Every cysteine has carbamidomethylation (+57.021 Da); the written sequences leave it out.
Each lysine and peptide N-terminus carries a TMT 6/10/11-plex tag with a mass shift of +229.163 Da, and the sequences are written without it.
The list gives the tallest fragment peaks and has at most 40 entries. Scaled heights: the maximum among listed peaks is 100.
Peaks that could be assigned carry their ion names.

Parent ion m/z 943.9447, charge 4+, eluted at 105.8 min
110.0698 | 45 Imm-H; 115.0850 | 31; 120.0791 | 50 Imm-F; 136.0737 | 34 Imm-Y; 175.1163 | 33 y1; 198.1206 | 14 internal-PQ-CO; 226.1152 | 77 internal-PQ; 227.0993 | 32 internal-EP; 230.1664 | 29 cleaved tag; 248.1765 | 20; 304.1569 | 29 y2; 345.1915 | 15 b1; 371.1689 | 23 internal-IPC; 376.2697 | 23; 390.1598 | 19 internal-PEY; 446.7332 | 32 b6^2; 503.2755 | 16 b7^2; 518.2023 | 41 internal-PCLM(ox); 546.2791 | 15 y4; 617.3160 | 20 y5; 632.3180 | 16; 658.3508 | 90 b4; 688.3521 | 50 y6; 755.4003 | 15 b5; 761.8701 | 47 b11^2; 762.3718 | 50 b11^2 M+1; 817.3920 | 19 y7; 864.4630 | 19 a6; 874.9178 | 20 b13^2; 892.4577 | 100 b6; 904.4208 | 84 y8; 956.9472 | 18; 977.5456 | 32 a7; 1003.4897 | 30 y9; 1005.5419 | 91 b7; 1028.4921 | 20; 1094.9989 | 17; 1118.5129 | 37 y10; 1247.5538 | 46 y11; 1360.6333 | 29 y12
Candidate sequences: {"DIAEPHIPCLM(ox)PEYFEPQIEDVSEAALEER": "high"}
PTMs: oxidation on M11
Mass error: -9.4 ppm
Matched intensity: 90%
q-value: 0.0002
Protein: Small ribosomal subunit protein mS39 (Ptcd3, Q14C51)
Protein positions: 132-161
Species: Mus musculus
Order taken from the database: I2-E4, P8-M11, P12-E13, Y14-Q18, L27-E28

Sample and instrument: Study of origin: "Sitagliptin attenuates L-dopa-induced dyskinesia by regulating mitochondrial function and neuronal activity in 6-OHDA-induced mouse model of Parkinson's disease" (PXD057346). Source organism: Mus musculus. The sample: run type: fraction series; material: striatum; mixed conditions: vehicle + L-dopa and sitagliptin + L-dopa; fraction: fraction 09. Enzyme: trypsin. These are HCD spectra acquired on Orbitrap Exploris 240.